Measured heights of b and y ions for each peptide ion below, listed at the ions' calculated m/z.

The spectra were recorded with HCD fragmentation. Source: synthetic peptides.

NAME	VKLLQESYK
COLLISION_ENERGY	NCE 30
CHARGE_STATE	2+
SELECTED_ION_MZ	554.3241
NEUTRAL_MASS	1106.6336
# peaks
147.1128 ... 7 (y1)
228.1707 ... 21 (b2)
310.1761 ... 4 (y2)
341.2547 ... 9 (b3)
397.2082 ... 9 (y3)
454.3388 ... 2 (b4)
504.7899 ... 44 (y8²⁺)
526.2507 ... 9 (y4)
654.3093 ... 14 (y5)
767.3934 ... 36 (y6)
880.4775 ... 100 (y7)
961.5353 ... 2 (b8)
1008.5724 ... 6 (y8)

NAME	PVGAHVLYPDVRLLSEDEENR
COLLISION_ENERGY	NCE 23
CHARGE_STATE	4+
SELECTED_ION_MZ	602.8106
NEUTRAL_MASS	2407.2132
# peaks
197.1284 ... 8 (b2)
231.6266 ... 9 (b5²⁺)
281.1608 ... 35 (b6²⁺)
289.1619 ... 6 (y2)
337.7029 ... 49 (b7²⁺)
418.2045 ... 2 (y3)
419.2345 ... 38 (b8²⁺)
462.2459 ... 22 (b5)
524.5935 ... 33 (y13³⁺)
525.2744 ... 34 (b10²⁺)
539.9752 ... 1 (b15³⁺)
547.2471 ... 4 (y4)
561.3143 ... 13 (b6)
578.9479 ... 12 (y14³⁺)
621.3317 ... 3 (b17³⁺)
662.2740 ... 3 (y5)
674.3984 ... 19 (b7)
680.3468 ... 74 (y11²⁺)
695.3517 ... 2 (y17³⁺)
737.8602 ... 5 (y12²⁺)
738.0380 ... 30 (y19³⁺)
771.0607 ... 16 (y20³⁺)
786.3867 ... 100 (y13²⁺)
809.4592 ... 2 (b15²⁺)
837.4617 ... 12 (b8)
867.9183 ... 42 (y14²⁺)
873.9805 ... 1 (b16²⁺)
878.3486 ... 2 (y7)
924.4603 ... 24 (y15²⁺)
973.9945 ... 3 (y16²⁺)
996.0153 ... 1 (b18²⁺)

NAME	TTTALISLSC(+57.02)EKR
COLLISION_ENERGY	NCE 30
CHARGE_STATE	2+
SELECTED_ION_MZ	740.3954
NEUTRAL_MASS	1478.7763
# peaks
175.1190 ... 8 (y1)
203.1026 ... 9 (b2)
303.2139 ... 9 (y2)
304.1503 ... 6 (b3)
375.1874 ... 22 (b4)
432.2565 ... 1 (y3)
440.2213 ... 1 (y7²⁺)
488.2715 ... 24 (b5)
496.7633 ... 5 (y8²⁺)
553.3054 ... 6 (y9²⁺)
588.8239 ... 8 (y10²⁺)
592.2872 ... 7 (y4)
601.3555 ... 4 (b6)
639.3477 ... 27 (y11²⁺)
679.3192 ... 27 (y5)
688.3876 ... 1 (b7)
689.8716 ... 4 (y12²⁺)
792.4033 ... 21 (y6)
879.4353 ... 100 (y7)
992.5193 ... 76 (y8)
1105.6034 ... 29 (y9)
1176.6405 ... 14 (y10)
1277.6882 ... 12 (y11)

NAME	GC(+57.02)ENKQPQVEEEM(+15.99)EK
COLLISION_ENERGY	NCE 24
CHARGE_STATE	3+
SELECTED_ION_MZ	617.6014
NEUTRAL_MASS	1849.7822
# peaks
147.1128 ... 2 (y1)
218.0594 ... 49 (b2)
276.1554 ... 2 (y2)
347.1020 ... 9 (b3)
359.1529 ... 5 (b6²⁺)
405.6629 ... 4 (y6²⁺)
407.6793 ... 11 (b7²⁺)
423.1908 ... 3 (y3)
455.1971 ... 10 (y7²⁺)
461.1449 ... 4 (b4)
471.7085 ... 41 (b8²⁺)
521.2427 ... 23 (b9²⁺)
552.2334 ... 10 (y4)
567.7528 ... 99 (y9²⁺)
585.7640 ... 8 (b10²⁺)
589.2399 ... 14 (b5)
631.7821 ... 3 (y10²⁺)
650.2853 ... 2 (b11²⁺)
681.2760 ... 28 (y5)
695.8296 ... 15 (y11²⁺)
717.2985 ... 69 (b6)
752.8510 ... 42 (y12²⁺)
810.3186 ... 79 (y6)
814.3512 ... 6 (b7)
817.3723 ... 100 (y13²⁺)
909.3870 ... 69 (y7)
942.4098 ... 11 (b8)
1037.4456 ... 5 (y8)
1041.4781 ... 3 (b9)
1134.4983 ... 13 (y9)

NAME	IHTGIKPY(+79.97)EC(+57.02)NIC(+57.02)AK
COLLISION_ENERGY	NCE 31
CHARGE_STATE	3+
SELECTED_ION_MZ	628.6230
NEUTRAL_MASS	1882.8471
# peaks
147.1128 ... 18 (y1)
218.1499 ... 11 (y2)
251.1503 ... 72 (b2)
352.1979 ... 6 (b3)
378.1806 ... 13 (y3)
409.2194 ... 3 (b4)
522.3035 ... 5 (b5)
617.7352 ... 60 (y9²⁺)
681.7827 ... 27 (y10²⁺)
697.3021 ... 4 (b11²⁺)
765.3382 ... 6 (y6)
766.8355 ... 20 (y12²⁺)
817.3593 ... 100 (y13²⁺)
885.8888 ... 5 (y14²⁺)
1234.4633 ... 48 (y9)

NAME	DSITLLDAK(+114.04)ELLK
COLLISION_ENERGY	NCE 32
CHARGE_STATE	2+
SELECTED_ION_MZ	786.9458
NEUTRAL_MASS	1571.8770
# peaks
147.1128 ... 12 (y1)
203.0663 ... 10 (b2)
260.1969 ... 8 (y2)
316.1503 ... 15 (b3)
373.2809 ... 6 (y3)
417.1980 ... 38 (b4)
502.3235 ... 11 (y4)
522.3084 ... 7 (y8²⁺)
530.2820 ... 9 (b5)
578.8505 ... 3 (y9²⁺)
629.3743 ... 6 (y10²⁺)
643.3661 ... 4 (b6)
685.9163 ... 1 (y11²⁺)
744.4614 ... 14 (y5)
815.4985 ... 31 (y6)
829.4302 ... 2 (b8)
930.5255 ... 87 (y7)
1043.6095 ... 100 (y8)
1071.5681 ... 1 (b9)
1156.6936 ... 46 (y9)
1257.7413 ... 51 (y10)
1370.8253 ... 2 (y11)

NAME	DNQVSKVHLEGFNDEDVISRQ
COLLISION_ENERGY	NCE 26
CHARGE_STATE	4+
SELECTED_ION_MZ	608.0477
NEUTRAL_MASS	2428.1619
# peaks
147.0764 ... 17 (y1)
230.0771 ... 4 (b2)
252.1505 ... 10 (y4²⁺)
301.6847 ... 6 (y5²⁺)
303.1775 ... 5 (y2)
358.1357 ... 9 (b3)
359.1981 ... 2 (y6²⁺)
390.2096 ... 63 (y3)
457.2041 ... 6 (b4)
490.2442 ... 2 (b13³⁺)
503.2936 ... 100 (y4)
528.5865 ... 5 (b14³⁺)
571.6006 ... 2 (b15³⁺)
575.7962 ... 4 (b10²⁺)
602.3621 ... 19 (y5)
604.3069 ... 8 (b11²⁺)
609.9430 ... 3 (b16³⁺)
677.8411 ... 11 (b12²⁺)
717.3890 ... 33 (y6)
734.8626 ... 19 (b13²⁺)
761.7048 ... 4 (b20³⁺)
771.3995 ... 3 (b7)
792.3761 ... 45 (b14²⁺)
846.4316 ... 2 (y7)
856.8973 ... 11 (b15²⁺)
908.4584 ... 3 (b8)
914.4108 ... 86 (b16²⁺)
963.9451 ... 9 (b17²⁺)
1021.5425 ... 2 (b9)
1150.5851 ... 2 (b10)